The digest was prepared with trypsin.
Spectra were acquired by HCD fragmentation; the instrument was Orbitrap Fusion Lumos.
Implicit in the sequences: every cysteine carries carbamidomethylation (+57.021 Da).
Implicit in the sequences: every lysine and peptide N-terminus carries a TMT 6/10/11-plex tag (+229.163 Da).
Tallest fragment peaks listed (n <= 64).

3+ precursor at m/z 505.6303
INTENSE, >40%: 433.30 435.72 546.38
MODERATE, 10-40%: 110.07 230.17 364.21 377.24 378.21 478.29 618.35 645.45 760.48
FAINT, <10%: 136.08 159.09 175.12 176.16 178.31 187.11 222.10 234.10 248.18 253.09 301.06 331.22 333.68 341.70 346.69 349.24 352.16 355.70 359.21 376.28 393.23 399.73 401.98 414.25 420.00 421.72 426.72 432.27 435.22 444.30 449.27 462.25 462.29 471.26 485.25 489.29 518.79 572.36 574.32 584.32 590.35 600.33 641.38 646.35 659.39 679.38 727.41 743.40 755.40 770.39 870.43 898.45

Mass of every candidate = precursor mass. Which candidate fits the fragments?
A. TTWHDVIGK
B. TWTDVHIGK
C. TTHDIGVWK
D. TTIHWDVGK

A, TTWHDVIGK. Totals of matched b and y ions: 14 for A, 7 for B, 3 for C and 4 for D.

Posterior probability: 0.99
Annotation:
110.07 immonium H
159.09 immonium W
230.17 whole tag
253.09 int(HD)
331.22 b1
352.16 int(HDV)
376.28 y1
378.21 b4^2
414.25 b2-18
426.72 b5-18^2
432.27 b2
433.30 y2
435.72 b5^2
449.27 y6^2
485.25 b6^2
546.38 y3
584.32 y8-17^2
590.35 a3
600.33 b3-18
618.35 b3
645.45 y4
727.41 a4
755.40 b4
760.48 y5
870.43 b5